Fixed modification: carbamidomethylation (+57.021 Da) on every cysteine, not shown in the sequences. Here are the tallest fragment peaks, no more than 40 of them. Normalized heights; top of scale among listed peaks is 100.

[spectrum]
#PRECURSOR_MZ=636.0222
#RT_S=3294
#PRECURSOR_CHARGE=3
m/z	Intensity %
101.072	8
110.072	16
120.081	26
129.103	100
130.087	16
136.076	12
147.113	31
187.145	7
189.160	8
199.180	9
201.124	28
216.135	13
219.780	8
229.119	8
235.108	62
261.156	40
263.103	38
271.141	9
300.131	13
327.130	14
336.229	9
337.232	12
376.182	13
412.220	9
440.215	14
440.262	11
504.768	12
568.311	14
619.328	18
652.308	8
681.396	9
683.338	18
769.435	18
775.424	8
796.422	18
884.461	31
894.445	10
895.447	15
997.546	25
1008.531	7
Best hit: DIKPDNLLLDSK(+114.04)GHVK
Posterior probability: 99%
Mods: a diglycine remnant of ubiquitin on K12; Calculated monoisotopic mass: 1905.0320 Da; Explained intensity: 48%; Cleavages seen: 9 of 15; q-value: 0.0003; From protein: Serine/threonine-protein kinase 38 (STK38, Q15208); Protein's organism: Homo sapiens; Observed mass: 1905.045 Da
Fragment assignments:
  110.072 imm(H)
  129.103 y1-18
  130.087 y1-17
  147.113 y1
  201.124 a2
  229.119 b2
  327.130 int PDN
  440.215 int PDNL
  440.262 y4
  683.338 b6
  769.435 y6
  775.424 y13^2+
  796.422 b7
  884.461 y7
  997.546 y8

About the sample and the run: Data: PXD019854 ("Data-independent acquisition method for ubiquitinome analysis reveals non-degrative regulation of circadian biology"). Material from Homo sapiens was analysed. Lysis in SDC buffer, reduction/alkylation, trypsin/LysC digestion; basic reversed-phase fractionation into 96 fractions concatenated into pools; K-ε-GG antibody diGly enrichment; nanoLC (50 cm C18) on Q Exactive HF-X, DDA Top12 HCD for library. Sample conditions: strain: U2OS; material: cells; treatment: MG132 (proteasome inhibitor); dose: 10 µM; time: 4 h; medium: DMEM with 10% fetal bovine serum; extract: diGly (K-ε-GG) antibody enrichment; fraction: pool P2. Cleavage enzyme: trypsin. The peptide ions were fragmented by HCD.